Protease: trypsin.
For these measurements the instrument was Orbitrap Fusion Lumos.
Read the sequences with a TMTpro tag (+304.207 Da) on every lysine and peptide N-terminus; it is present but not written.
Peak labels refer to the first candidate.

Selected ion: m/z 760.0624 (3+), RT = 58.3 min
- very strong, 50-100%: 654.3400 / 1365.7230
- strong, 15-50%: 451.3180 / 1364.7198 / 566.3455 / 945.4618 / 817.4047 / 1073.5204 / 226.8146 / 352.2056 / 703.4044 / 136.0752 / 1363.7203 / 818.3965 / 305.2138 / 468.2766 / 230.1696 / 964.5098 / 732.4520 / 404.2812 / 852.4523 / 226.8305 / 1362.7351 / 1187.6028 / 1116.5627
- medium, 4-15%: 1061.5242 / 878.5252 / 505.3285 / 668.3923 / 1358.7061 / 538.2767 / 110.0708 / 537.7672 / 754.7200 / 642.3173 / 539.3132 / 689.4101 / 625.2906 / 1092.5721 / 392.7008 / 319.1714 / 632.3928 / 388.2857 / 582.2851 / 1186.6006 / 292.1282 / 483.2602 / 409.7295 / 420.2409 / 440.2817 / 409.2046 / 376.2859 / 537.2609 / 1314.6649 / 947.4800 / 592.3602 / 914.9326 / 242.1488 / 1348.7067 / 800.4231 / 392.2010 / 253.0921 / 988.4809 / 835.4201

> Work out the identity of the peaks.
451.3180 -> y1 | 566.3455 -> y2 | 703.4044 -> y3 | 352.2056 -> y3^2 | 964.5098 -> y5 | 1092.5721 -> y6 | 468.2766 -> b1 | 539.3132 -> b2 | 654.3400 -> b3 | 817.4047 -> b4 | 945.4618 -> b5 | 1073.5204 -> b6 | 1186.6006 -> b7 | 1314.6649 -> b8 | 800.4231 -> y4-17 | 947.4800 -> y5-17 | 538.2767 -> y6-17^2 | 440.2817 -> a1 | 242.1488 -> internal QI | 253.0921 -> internal HD | 292.1282 -> internal YQ | 110.0708 -> imm H | 136.0752 -> imm Y | 305.2138 -> tag ion

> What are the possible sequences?
YADYQQIQFNHDK [firm]

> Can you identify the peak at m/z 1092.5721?
That peak, m/z 1092.5721, is y6: the last 6 residues (QFNHDK), charge 1+.

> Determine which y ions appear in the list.
y1, y2, y3, y5 and y6.

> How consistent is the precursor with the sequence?
The m/z should be 760.0631 in theory, so the error is -0.9 ppm.

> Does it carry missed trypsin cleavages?
Zero.